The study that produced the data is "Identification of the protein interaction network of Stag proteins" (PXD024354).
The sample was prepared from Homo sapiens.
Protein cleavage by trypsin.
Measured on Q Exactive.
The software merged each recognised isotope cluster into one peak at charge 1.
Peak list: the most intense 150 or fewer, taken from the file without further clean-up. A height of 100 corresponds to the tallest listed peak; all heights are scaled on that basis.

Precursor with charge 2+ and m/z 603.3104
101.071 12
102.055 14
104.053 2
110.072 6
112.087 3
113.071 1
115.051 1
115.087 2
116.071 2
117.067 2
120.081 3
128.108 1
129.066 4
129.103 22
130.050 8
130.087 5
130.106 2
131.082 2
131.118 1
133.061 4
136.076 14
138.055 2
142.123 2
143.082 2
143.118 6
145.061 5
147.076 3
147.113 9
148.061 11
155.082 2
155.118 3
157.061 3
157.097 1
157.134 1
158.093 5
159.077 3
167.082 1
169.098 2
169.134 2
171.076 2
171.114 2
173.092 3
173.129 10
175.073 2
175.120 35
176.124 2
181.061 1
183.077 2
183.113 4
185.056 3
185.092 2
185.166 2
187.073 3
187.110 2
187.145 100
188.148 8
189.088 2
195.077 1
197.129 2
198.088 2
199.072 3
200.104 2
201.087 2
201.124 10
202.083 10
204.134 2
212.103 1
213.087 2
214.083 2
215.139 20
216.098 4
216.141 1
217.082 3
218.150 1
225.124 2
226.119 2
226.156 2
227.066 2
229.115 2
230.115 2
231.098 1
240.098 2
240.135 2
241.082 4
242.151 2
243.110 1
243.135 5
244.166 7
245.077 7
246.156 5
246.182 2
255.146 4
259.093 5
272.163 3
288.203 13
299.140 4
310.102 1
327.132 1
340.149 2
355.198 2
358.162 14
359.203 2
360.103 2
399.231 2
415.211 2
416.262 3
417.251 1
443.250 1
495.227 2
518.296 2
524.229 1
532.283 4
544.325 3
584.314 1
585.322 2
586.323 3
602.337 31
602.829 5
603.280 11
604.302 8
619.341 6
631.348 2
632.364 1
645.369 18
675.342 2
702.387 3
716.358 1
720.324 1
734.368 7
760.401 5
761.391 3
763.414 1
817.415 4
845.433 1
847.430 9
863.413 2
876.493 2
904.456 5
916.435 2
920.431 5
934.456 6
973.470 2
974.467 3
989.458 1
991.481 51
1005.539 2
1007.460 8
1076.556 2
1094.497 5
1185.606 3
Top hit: TLGSSDTQQLR
Confidence in the match: almost certain, 99%
Modified residues: none | Chemical formula: C48H84N16O20 | Intensity explained: 45% | Bond coverage: 9 of 10 | Protein match: BUD13 homolog (BUD13, Q9BRD0) | Location: 255-265
Peak assignments: 187.145 -> a2; 991.481 -> y9; 175.120 -> y1; 215.139 -> b2; 645.369 -> y5; 288.203 -> y2; 101.071 -> Imm-Q; 847.430 -> y7; 188.148 -> a2 isotope; 244.166 -> a3; 934.456 -> y8; 143.118 -> internal-LG-CO; 158.093 -> y1-NH3; 760.401 -> y6; 145.061 -> internal-GS; 157.061 -> internal-SS-H2O; 272.163 -> b3; 112.087 -> Imm-R-NH3; 544.325 -> y4; 147.076 -> internal-SS-CO; 974.467 -> y9-H2O isotope; 217.082 -> internal-DT; 199.072 -> internal-DT-H2O; 416.262 -> y3; 973.470 -> y9-H2O; 242.151 -> internal-QL; 171.114 -> internal-LG; 176.124 -> y1 isotope; 197.129 -> b2-H2O; 175.073 -> internal-SS; 415.211 -> y7-H2O++; 230.115 -> internal-TQ; 117.067 -> internal-GS-CO; 399.231 -> y3-NH3; 189.088 -> internal-DT-CO; 212.103 -> internal-TQ-H2O; 216.141 -> b2 isotope